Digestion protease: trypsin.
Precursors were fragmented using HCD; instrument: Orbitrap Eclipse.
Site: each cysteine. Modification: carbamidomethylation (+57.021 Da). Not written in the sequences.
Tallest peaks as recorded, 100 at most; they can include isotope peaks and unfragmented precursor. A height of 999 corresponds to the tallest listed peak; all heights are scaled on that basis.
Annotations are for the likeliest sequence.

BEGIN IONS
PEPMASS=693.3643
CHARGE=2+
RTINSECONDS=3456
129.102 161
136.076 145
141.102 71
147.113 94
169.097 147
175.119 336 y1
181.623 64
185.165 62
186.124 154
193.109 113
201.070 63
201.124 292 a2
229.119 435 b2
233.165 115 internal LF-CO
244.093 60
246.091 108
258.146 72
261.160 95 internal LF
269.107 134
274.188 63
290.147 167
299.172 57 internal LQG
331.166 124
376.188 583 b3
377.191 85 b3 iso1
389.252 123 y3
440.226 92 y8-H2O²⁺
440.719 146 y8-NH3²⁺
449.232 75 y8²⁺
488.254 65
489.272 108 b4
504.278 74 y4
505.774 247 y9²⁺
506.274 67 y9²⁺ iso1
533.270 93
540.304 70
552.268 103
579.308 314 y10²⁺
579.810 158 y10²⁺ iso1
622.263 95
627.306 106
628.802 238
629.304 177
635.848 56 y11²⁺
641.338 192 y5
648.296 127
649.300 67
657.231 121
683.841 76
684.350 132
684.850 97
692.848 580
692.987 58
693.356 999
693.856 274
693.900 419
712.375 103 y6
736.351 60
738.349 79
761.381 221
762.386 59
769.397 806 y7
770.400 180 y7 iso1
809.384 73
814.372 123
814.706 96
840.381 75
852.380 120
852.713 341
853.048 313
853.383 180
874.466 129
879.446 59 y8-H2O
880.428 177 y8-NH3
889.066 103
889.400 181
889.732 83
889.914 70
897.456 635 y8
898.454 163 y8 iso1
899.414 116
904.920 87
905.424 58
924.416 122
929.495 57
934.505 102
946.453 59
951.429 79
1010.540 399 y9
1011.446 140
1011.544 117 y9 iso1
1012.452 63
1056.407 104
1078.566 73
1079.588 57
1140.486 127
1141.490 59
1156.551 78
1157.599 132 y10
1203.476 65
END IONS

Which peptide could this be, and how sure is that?
* DLFLQGAHDTIR 0.99

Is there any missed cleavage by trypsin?
None present.

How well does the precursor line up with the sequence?
Error +3.0 ppm vs. calculated m/z 693.3622.